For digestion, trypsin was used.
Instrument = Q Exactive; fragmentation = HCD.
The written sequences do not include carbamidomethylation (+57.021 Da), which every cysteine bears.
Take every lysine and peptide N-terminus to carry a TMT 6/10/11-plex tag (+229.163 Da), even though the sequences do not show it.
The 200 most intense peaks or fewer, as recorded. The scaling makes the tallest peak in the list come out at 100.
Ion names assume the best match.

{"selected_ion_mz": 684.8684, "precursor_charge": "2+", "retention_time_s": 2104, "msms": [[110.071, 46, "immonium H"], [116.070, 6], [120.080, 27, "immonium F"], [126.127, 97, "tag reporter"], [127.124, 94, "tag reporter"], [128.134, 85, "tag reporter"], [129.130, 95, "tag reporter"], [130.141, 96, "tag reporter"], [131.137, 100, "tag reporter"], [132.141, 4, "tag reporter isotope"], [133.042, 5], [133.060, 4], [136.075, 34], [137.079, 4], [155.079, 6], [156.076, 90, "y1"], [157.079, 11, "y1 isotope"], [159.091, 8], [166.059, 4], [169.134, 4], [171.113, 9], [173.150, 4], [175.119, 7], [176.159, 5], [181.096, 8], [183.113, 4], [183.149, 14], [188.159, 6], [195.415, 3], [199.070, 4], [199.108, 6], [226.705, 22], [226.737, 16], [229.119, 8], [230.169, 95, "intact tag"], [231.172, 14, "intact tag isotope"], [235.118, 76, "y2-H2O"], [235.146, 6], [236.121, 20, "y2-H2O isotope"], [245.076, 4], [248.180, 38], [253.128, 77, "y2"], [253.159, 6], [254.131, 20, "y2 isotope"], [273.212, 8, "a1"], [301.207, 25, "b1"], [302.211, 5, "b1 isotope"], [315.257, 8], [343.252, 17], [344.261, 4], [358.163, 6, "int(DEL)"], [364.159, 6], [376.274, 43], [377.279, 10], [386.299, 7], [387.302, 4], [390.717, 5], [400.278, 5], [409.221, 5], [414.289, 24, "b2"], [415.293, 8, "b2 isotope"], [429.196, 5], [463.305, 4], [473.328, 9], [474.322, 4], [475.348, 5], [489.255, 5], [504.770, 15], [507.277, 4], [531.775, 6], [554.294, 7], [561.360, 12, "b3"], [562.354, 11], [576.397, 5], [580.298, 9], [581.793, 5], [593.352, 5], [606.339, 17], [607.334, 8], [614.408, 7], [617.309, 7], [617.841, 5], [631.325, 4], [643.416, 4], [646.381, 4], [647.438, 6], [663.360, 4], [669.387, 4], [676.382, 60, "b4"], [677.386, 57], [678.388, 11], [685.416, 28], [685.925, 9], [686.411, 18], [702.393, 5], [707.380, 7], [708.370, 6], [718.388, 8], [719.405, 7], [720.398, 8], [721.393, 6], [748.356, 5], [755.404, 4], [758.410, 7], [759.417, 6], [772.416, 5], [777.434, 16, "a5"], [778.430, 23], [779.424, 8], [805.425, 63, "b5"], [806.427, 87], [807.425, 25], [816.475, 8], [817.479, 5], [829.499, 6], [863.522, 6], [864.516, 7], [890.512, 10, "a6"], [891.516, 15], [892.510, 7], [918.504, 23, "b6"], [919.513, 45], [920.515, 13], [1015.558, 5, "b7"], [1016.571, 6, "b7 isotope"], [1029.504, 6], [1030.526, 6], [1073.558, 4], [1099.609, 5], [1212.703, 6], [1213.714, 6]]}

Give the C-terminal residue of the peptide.
H = histidine.

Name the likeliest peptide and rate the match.
1. ALFDELPTPH | 99%

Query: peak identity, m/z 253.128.
m/z 253.128: y2, the last 2 residues (PH), charge 1+.

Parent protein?
6,7-dimethyl-8-ribityllumazine synthase (At3g32930, Q9LHC4), residues 206 to 215; number of other genes with the same peptide: 3.

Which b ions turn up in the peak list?
b1, b2, b3, b4, b5, b6 and b7.

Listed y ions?
y1 and y2.